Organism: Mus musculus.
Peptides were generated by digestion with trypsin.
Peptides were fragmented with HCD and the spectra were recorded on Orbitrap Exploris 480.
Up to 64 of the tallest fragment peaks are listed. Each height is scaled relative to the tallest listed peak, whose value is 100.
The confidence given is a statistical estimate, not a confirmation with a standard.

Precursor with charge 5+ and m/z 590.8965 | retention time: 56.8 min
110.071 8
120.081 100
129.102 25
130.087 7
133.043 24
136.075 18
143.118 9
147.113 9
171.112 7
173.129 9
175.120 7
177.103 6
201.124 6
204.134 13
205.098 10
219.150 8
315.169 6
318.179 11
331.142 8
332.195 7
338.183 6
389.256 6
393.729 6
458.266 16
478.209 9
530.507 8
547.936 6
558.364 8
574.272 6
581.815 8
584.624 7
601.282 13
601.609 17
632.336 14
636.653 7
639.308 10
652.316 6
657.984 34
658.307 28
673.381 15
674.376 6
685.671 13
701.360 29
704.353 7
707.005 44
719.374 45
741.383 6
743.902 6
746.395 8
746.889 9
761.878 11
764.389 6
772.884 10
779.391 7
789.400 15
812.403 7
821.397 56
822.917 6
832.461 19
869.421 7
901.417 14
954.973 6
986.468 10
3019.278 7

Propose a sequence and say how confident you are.
KFIQDSIFGLC[Carbamidomethyl]PHM[Oxidation]TEDNKDLIQGK [0.99]

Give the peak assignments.
- y1, 147.113
- y2, 204.134
- y3, 332.195
- y5, 558.364
- y6, 673.381
- y8++, 458.266
- y12++, 704.353
- y13++, 772.884
- y14++, 821.397
- y14+++, 547.936
- y15++, 901.417
- y15+++, 601.282
- y17++, 986.468
- y17+++, 657.984
- y18+++, 707.005
- b3, 389.256
- b5, 632.336
- b6, 719.374
- b7, 832.461
- y1-H2O, 129.102
- y1-NH3, 130.087
- y3-NH3, 315.169
- y14-CH4SO++, 789.400
- y14-H2O++, 812.403
- y15-CH4SO++, 869.421
- b6-H2O, 701.360
- int(GL-CO), 143.118
- int(GL), 171.112
- int(SI-CO), 173.129
- int(FG-CO), 177.103
- int(SI), 201.124
- int(FG), 205.098
- int(IFG), 318.179
- int(GLC[Carbamidomethyl]), 331.142
- immonium H, 110.071
- immonium F, 120.081
- immonium C(cam), 133.043

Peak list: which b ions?
b3, b5, b6 and b7.

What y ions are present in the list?
y1, y2, y3, y5, y6, y8, y12, y13, y14, y15, y17 and y18.

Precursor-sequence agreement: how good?
+3.3 ppm, based on a calculated m/z of 590.8946.